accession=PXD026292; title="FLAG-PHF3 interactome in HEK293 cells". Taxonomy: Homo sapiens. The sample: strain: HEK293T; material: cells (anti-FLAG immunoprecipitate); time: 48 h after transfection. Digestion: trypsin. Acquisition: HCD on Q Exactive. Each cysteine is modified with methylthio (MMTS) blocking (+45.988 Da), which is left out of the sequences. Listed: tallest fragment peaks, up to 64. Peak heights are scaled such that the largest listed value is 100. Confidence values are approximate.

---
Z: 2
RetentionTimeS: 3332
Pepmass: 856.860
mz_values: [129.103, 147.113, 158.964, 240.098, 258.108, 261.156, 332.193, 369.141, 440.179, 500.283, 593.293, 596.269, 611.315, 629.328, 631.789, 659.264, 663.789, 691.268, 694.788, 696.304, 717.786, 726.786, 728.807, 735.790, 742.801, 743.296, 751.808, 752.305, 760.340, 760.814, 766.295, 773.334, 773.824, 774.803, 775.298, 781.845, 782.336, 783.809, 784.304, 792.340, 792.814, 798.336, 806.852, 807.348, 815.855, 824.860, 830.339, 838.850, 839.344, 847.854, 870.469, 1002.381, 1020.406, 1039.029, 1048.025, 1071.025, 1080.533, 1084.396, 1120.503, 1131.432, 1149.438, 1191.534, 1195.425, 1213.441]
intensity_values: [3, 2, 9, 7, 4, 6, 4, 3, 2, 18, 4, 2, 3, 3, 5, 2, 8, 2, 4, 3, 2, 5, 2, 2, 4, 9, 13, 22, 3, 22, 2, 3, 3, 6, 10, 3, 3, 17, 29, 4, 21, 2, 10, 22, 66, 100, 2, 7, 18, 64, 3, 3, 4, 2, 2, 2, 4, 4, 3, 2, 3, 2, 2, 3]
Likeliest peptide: EQEAAM(ox)EIQEPAANK plus a calcium ion in place of two protons (+37.947 Da), site not determined (90%)
Protein's organism: Homo sapiens
Precursor neutral mass: 1711.705 Da
Assigned peaks: y1-H2O+ 129.103 | y1+ 147.113 | b2-H2O+ 240.098 | b2+ 258.108 | y2+ 261.156 | y3+ 332.193 | b3-H2O+ 369.141 | b4-H2O+ 440.179 | y5+ 500.283 | y6-H2O+ 611.315 | y6+ 629.328 | y12-CH4SO++ 631.789 | y12++ 663.789 | y14-CH4SO++ 760.340 | y14++ 792.340 | precursor-CH4SO++ 824.860 | precursor-H2O++ 847.854 | y8+ 870.469 | b9+ 1084.396 | y10-CH4SO+ 1120.503 | b10-CH4SO+ 1149.438 | y11-CH4SO+ 1191.534 | b10-H2O+ 1195.425 | b10+ 1213.441